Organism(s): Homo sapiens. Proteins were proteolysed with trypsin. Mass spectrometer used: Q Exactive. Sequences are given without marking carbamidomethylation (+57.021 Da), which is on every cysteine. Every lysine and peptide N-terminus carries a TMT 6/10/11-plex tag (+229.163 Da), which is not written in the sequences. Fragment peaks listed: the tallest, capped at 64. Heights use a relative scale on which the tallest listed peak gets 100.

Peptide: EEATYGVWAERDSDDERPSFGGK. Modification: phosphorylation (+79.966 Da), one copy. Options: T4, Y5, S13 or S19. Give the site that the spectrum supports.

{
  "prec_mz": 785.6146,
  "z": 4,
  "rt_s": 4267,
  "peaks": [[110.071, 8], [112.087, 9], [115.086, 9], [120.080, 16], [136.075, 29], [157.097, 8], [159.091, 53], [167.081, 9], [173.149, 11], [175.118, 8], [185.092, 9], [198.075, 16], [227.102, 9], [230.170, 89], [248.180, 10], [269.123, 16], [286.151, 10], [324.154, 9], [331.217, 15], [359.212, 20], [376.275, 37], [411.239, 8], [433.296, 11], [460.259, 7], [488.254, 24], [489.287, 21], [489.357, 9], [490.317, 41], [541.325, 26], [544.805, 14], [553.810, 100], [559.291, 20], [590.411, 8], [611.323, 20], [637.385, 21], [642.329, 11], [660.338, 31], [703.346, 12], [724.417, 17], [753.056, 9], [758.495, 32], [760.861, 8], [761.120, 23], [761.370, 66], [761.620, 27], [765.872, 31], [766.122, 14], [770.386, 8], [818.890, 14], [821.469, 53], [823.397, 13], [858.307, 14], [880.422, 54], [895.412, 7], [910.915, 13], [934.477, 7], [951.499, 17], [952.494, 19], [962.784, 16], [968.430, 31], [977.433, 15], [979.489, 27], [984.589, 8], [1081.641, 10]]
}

Evidence: y7 2+ at 489.287, y8 2+ at 553.810 and y6 at 821.469. Fits S13. Does not fit S19. The observation of b12 2+ at 818.890, b6 at 880.422 and b7 at 979.489 is consistent with S13 and inconsistent with Y5. S13, not T4, is consistent with b12 2+ at 818.890, b6 at 880.422 and b7 at 979.489. EEATYGVWAERDS(+79.97)DDERPSFGGK, with S13 as the site.

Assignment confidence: 0.99
Fragment annotation: y1 at 376.275; y2 at 433.296; y3 at 490.317; y4 at 637.385; y5 at 724.417; y6 at 821.469; y6 2+ at 411.239; y7 2+ at 489.287; y8 2+ at 553.810; y9 2+ at 611.323; b1 at 359.212; b2 at 488.254; b3 at 559.291; b4 at 660.338; b5 at 823.397; b6 at 880.422; b7 at 979.489; b12 2+ at 818.890; y8-H2O 2+ at 544.805; y11-H3PO4 2+ at 703.346; y12-H3PO4 2+ at 760.861; b4-H2O at 642.329; b14-H3PO4 2+ at 910.915; b15-H3PO4 2+ at 968.430; a1 at 331.217; a2 at 460.259; a7 at 951.499; precursor-H3PO4 4+ at 761.120; GV internal at 157.097; PS-H2O internal at 167.081; PS internal at 185.092; ER internal at 286.151; imm(R-NH3) at 112.087; imm(F) at 120.080; imm(Y) at 136.075; imm(W) at 159.091; whole tag at 230.170; precursor-H3PO4 4+ isotope at 761.370; precursor-H3PO4 4+ 2nd isotope at 761.620; a7 isotope at 952.494